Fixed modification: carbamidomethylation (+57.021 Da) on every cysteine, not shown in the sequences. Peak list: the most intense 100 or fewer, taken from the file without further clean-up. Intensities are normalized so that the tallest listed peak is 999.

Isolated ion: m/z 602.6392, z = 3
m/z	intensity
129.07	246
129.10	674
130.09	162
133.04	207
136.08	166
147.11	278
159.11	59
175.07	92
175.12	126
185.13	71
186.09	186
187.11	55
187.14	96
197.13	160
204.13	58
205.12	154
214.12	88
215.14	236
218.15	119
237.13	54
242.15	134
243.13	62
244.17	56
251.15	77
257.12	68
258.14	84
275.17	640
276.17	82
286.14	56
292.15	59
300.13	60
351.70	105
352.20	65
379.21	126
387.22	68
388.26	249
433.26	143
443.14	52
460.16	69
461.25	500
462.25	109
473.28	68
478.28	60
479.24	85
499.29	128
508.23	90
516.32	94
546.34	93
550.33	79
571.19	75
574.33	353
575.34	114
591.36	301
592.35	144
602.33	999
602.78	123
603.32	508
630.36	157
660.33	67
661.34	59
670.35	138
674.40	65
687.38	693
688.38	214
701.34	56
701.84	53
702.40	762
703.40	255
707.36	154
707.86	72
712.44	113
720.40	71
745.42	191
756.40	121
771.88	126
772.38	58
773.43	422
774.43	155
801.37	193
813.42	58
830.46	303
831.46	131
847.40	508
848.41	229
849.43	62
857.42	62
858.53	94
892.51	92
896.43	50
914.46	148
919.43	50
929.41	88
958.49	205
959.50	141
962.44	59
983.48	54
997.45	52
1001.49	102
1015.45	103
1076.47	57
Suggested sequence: EIVHIQAGQ(-17.03)CGNQIGAK, speculative or EIVHLQAGQ(-17.03)CGNQIGAK, speculative
These differ only by I and L, which have the same mass.
Precursor neutral mass: 1804.896 Da
Fragment assignments under the best match:
129.07	internal AG
129.10	y1-H2O+
130.09	y1-NH3+
133.04	immonium C(cam)
147.11	y1+
215.14	a2+
218.15	y2+
237.13	internal VH
242.15	internal IQ
243.13	b2+
251.15	internal HI
257.12	internal QAG
258.14	y3-NH3+
275.17	y3+
276.17	y3+ iso1
300.13	internal GNQ
351.70	b6-H2O++
352.20	b6-H2O++ iso1
379.21	internal HIQ
387.22	b7-H2O++
388.26	y4+
443.14	internal Q(-17.03)CGN
460.16	internal CGNQ
461.25	b4-H2O+
462.25	b4-H2O+ iso1
478.28	internal VHIQ
508.23	y10++
516.32	y5+
574.33	b5-H2O+
575.34	b5-H2O+ iso1
630.36	y6+
670.35	y7-NH3+
687.38	y7+
688.38	y7+ iso1
702.40	b6-H2O+
703.40	b6-H2O+ iso1
720.40	b6+
773.43	b7-H2O+
774.43	b7-H2O+ iso1
830.46	b8-H2O+
831.46	b8-H2O+ iso1
847.40	y8+
848.41	y8+ iso1

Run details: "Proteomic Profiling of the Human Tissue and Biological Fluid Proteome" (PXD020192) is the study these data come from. The biological material was derived from Homo sapiens. Sample conditions: material: frontal cortex; clinical group: normal. The peptides come from proteins digested with trypsin. The instrument was Q Exactive HF, and the fragmentation method was HCD.